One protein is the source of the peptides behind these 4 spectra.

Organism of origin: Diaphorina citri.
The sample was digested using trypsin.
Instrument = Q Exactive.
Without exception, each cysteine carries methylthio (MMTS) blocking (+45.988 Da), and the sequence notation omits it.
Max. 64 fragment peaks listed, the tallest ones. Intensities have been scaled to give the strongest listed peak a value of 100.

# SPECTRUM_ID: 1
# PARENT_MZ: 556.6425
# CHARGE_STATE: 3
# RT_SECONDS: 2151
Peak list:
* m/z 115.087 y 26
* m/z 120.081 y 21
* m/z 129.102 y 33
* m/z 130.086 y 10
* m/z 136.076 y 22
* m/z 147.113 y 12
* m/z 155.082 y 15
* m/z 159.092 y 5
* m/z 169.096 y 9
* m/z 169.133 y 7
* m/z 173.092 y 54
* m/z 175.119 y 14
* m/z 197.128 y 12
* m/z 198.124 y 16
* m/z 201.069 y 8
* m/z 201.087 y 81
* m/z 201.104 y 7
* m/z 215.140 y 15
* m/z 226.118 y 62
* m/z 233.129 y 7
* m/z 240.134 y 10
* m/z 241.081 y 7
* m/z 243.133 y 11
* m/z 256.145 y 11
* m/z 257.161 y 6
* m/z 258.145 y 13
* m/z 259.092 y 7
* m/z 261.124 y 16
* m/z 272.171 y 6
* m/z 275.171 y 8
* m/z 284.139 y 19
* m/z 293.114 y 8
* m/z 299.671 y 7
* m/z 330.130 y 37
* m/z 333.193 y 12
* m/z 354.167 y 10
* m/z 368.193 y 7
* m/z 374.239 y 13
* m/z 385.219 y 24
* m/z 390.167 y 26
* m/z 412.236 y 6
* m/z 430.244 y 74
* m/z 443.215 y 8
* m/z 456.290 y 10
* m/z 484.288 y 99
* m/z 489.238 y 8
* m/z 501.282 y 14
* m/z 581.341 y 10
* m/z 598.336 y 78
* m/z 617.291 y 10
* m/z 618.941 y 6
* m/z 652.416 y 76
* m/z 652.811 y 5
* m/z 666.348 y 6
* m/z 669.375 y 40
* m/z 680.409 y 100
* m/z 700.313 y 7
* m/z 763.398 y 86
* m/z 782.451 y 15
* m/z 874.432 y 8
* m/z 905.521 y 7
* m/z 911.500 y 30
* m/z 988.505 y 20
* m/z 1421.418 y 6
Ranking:
1) RVEVPVPQPYEVQK 99%
Annotated peaks: [(120.081, "b2-NH3^2"), (129.102, "y1-H2O"), (130.086, "y1-NH3"), (136.076, "imm(Y)"), (147.113, "y1"), (257.161, "y2-H2O"), (258.145, "y2-NH3"), (275.171, "y2"), (368.193, "b3-NH3"), (374.239, "y3"), (385.219, "b3"), (390.167, "PYE internal"), (456.290, "a4"), (484.288, "b4"), (489.238, "PYEV internal"), (581.341, "b5"), (617.291, "PYEVQ internal"), (652.416, "a6"), (666.348, "y5"), (680.409, "b6"), (763.398, "y6"), (874.432, "y7-NH3"), (905.521, "b8"), (988.505, "y8")]

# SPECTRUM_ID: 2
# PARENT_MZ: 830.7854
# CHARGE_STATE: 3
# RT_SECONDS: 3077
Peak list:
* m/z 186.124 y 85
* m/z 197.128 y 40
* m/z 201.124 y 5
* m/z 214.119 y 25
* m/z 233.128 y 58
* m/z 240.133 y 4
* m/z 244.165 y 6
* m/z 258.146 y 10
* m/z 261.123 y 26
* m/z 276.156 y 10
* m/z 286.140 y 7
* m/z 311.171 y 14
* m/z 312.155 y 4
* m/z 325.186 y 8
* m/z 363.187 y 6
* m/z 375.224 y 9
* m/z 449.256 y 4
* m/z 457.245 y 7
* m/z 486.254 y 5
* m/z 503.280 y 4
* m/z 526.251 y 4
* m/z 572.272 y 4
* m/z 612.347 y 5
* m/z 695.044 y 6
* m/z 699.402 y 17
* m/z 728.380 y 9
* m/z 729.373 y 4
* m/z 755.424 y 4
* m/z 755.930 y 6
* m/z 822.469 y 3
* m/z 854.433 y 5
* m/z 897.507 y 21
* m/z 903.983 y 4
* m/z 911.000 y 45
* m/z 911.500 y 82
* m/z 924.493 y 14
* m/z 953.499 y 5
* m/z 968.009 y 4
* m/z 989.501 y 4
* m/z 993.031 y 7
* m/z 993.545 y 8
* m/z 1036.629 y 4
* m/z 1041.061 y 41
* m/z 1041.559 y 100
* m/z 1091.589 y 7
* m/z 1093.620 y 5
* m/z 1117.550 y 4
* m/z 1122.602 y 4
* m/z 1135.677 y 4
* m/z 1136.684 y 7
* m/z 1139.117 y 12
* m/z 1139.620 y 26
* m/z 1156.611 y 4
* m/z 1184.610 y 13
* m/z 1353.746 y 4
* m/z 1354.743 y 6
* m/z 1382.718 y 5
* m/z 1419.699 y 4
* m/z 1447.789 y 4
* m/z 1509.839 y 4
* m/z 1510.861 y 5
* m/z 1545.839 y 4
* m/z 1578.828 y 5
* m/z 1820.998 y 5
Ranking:
1) NVPVPYPVDRPYPVPTPVQVEK 99%
Annotated peaks: [(186.124, "a2"), (214.119, "b2"), (258.146, "y2-H2O"), (276.156, "y2"), (311.171, "b3"), (312.155, "PVD internal"), (325.186, "PVQ internal"), (375.224, "y3"), (449.256, "y8^2"), (457.245, "PVPY internal"), (486.254, "y4-NH3"), (503.280, "y4"), (572.272, "PYPVD internal"), (699.402, "y6"), (755.424, "y13^2"), (755.930, "y13^2 M+1"), (897.507, "y8"), (911.000, "y16^2"), (911.500, "y16^2 M+1"), (1041.061, "y18^2"), (1041.559, "y18^2 M+1"), (1093.620, "y10"), (1139.117, "y20^2"), (1139.620, "y20^2 M+1"), (1353.746, "y12"), (1354.743, "y12 M+1"), (1509.839, "y13"), (1820.998, "y16")]

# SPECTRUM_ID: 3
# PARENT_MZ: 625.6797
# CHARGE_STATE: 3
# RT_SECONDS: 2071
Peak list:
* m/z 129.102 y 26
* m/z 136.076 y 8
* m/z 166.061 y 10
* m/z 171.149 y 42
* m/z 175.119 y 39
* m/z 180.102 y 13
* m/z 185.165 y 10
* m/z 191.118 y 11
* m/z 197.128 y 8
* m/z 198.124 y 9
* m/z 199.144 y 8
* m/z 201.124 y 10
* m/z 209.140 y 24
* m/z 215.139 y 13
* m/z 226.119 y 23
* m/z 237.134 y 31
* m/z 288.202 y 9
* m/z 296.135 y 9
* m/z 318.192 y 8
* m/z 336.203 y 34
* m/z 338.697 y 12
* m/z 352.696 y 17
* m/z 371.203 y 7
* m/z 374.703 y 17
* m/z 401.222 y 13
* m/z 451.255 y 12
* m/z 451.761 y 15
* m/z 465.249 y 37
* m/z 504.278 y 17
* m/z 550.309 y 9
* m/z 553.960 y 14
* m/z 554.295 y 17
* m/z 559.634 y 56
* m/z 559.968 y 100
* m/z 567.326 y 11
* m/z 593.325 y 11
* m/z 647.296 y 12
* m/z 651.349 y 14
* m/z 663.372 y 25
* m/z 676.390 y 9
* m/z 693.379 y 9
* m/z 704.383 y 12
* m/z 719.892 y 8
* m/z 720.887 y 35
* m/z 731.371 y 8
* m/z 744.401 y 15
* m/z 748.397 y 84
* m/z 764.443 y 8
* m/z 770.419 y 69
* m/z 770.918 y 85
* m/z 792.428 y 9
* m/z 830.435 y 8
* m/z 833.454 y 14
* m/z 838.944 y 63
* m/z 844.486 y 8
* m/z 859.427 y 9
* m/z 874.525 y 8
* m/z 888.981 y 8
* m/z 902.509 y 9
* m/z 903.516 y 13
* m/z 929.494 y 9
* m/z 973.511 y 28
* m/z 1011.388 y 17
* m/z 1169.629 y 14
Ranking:
1) VVHVDRPVPQPFTVER 99%
Annotated peaks: [(171.149, "a2"), (175.119, "y1"), (197.128, "PV internal"), (198.124, "PQ-CO internal"), (199.144, "b2"), (201.124, "TV internal"), (209.140, "VH-CO internal"), (226.119, "PQ internal"), (237.134, "VH internal"), (318.192, "b3-H2O"), (336.203, "b3"), (371.203, "VDR internal"), (374.703, "y6^2"), (451.761, "b8^2"), (504.278, "y4"), (559.634, "y14^3"), (559.968, "y14^3 M+1"), (651.349, "y5"), (663.372, "y11^2"), (720.887, "y12^2"), (731.371, "y6-NH3"), (748.397, "y6"), (770.419, "y13^2"), (770.918, "y13^2 M+1"), (830.435, "y14-NH3^2"), (838.944, "y14^2"), (859.427, "y7-NH3"), (874.525, "a8"), (902.509, "b8"), (973.511, "y8"), (1169.629, "y10")]

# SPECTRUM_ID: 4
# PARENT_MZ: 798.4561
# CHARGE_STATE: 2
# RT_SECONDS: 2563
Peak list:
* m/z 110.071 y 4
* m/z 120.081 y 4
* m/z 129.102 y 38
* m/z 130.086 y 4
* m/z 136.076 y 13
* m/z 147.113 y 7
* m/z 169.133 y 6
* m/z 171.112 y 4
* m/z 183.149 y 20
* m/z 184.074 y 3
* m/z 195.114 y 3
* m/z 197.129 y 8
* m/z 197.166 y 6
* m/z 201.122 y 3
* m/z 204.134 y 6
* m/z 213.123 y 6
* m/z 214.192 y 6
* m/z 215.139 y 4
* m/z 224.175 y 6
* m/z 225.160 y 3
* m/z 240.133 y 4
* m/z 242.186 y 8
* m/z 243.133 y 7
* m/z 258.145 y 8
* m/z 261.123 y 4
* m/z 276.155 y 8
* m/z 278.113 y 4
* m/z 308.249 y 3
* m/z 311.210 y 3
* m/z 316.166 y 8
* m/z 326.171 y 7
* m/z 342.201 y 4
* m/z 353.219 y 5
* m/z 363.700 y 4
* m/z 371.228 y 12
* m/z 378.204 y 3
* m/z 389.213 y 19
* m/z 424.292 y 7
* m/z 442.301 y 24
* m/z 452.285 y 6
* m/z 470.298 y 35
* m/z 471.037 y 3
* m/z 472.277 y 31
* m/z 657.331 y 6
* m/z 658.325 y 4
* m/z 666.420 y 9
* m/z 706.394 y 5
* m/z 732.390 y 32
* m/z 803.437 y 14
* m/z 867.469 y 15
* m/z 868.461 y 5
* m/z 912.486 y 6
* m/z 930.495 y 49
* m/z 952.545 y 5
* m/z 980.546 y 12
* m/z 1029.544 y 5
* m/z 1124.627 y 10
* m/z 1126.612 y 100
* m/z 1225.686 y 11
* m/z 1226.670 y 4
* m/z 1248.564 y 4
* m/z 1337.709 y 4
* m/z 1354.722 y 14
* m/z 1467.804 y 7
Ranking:
1) KIEVPVPTPYPVEK 99%
Annotated peaks: [(129.102, "y1-H2O"), (130.086, "y1-NH3"), (136.076, "imm(Y)"), (147.113, "y1"), (169.133, "VP-CO internal"), (197.129, "VP internal"), (214.192, "a2"), (215.139, "IE-CO internal"), (224.175, "b2-H2O"), (225.160, "b2-NH3"), (242.186, "b2"), (243.133, "IE internal"), (258.145, "y2-H2O"), (261.123, "PY internal"), (276.155, "y2"), (326.171, "EVP internal"), (342.201, "IEV internal"), (353.219, "b3-H2O"), (371.228, "b3"), (442.301, "a4"), (452.285, "b4-H2O"), (470.298, "b4"), (472.277, "y4"), (666.420, "b6"), (732.390, "y6"), (912.486, "y8-H2O"), (930.495, "y8"), (1124.627, "b10"), (1126.612, "y10"), (1225.686, "y11"), (1337.709, "y12-NH3"), (1354.722, "y12"), (1467.804, "y13")]

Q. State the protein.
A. Titin-like (LOC103505019, A0A1S4E664).

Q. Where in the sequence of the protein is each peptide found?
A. NVPVPYPVDRPYPVPTPVQVEK (273-294), RVEVPVPQPYEVQK (425-438), KIEVPVPTPYPVEK (525-538), VVHVDRPVPQPFTVER (565-580).

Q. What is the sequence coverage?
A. That is 66 of 788 residues, so 8%.